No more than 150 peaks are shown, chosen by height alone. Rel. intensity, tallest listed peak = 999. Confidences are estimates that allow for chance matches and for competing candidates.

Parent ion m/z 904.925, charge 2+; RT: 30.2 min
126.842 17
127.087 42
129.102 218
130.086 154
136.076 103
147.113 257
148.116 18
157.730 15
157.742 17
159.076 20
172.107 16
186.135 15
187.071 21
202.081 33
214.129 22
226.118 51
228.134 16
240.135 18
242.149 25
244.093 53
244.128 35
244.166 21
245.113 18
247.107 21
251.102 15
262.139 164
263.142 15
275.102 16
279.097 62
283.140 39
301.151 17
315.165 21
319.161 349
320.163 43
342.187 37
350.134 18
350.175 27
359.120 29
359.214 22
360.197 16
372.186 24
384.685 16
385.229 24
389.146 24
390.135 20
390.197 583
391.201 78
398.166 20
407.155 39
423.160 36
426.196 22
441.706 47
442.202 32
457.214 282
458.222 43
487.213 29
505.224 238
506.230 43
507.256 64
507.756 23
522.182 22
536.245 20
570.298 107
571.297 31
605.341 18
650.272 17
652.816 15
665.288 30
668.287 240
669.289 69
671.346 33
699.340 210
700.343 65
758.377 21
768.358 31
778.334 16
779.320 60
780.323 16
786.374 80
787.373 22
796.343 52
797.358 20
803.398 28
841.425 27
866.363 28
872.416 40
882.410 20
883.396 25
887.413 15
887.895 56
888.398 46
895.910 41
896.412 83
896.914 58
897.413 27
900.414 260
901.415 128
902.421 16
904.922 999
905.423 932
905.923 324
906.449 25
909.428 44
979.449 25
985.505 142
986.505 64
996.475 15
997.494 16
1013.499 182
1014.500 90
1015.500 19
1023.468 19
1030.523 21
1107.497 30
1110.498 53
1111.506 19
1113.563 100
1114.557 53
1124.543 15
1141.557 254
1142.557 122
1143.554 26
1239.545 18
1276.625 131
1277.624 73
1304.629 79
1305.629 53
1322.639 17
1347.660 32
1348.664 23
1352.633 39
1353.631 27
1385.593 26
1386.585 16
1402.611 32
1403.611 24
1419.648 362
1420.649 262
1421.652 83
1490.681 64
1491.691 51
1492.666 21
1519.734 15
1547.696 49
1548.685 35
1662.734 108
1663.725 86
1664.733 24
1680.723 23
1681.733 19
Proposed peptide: (+57.02)-RQDIESNLQYDAGDK
Match confidence: fairly high
Alternative assignments: none close
Modified residues: carbamidomethylation on the N-terminus
Theoretical neutral mass: 1807.8337 Da
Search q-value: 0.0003
Residues whose order the peaks leave open: none
Fragment assignments: 904.92: parent 2+ | 905.42: parent 2+ 13C | 390.20: y4 | 1419.65: b11 | 319.16: y3 | 905.92: parent 2+ 13C2 | 457.21: b3 | 1420.65: b11 13C | 900.41: b7 | 147.11: y1 | 1141.56: b9 | 668.29: y6 | 505.22: y5 | 129.10: y1-H2O | 699.34: b5 | 1013.50: b8 | 262.14: y2 | 130.09: y1-NH3 | 985.51: a8 | 1276.63: a10 | 901.42: b7 13C | 1142.56: b9 13C | 1662.73: b14 | 570.30: b4 | 136.08: Imm-Y | 1113.56: a9 | 1014.50: b8 13C | 1663.73: b14 13C | 896.41: parent-NH3 2+ | 1421.65: b11 13C2 | 786.37: b6 | 1304.63: b10 | 391.20: y4 13C | 1277.62: a10 13C | 669.29: y6 13C | 700.34: b5 13C | 1490.68: b12 | 507.26: b8 2+ | 986.51: a8 13C | 279.10: internal YD | 779.32: y7-NH3 | 896.91: parent-NH3 2+ 13C | 1110.50: y10 | 1305.63: b10 13C | 244.09: internal QD | 1114.56: a9 13C | 796.34: y7 | 1491.69: b12 13C | 1547.70: b13 | 441.71: b7-H2O 2+ | 909.43: y8 | 506.23: y5 13C | 458.22: b3 13C | 320.16: y3 13C | 895.91: parent-H2O 2+ | 872.42: a7 | 407.16: internal QYD | 1352.63: y12 | 342.19: b2 | 244.13: y2-H2O | 671.35: a5 | 202.08: internal SN | 1402.61: b11-NH3 | 571.30: b4 13C | 768.36: b6-H2O | 487.21: y5-H2O | 359.12: internal DAGD | 897.41: parent-NH3 2+ 13C2 | 1353.63: y12 13C | 1143.55: b9 13C2 | 883.40: b7-NH3 | 242.15: internal LQ | 1664.73: b14 13C2 | 1403.61: b11-NH3 13C | 372.19: y4-H2O | 507.76: b8 2+ 13C | 787.37: b6 13C | 214.13: b1 | 758.38: a6 | 187.07: internal DA | 315.17: internal SNL | 159.08: internal DA-CO | 882.41: b7-H2O | 1023.47: y9 | 1111.51: y10 13C | 1015.50: b8 13C2 | 245.11: y2-NH3 | 1239.55: y11 | 350.13: internal YDA | 148.12: y1 13C | 301.15: y3-H2O | 650.27: y6-H2O | 228.13: internal NL | 902.42: b7 13C2 | 780.32: y7-NH3 13C | 778.33: y7-H2O | 251.10: internal YD-CO | 996.48: b8-NH3 | 186.14: a1 | 263.14: y2 13C | 652.82: b10 2+

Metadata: Sample organism: Escherichia coli. The digest was prepared with trypsin. MS instrument: Q Exactive | fragmentation: HCD.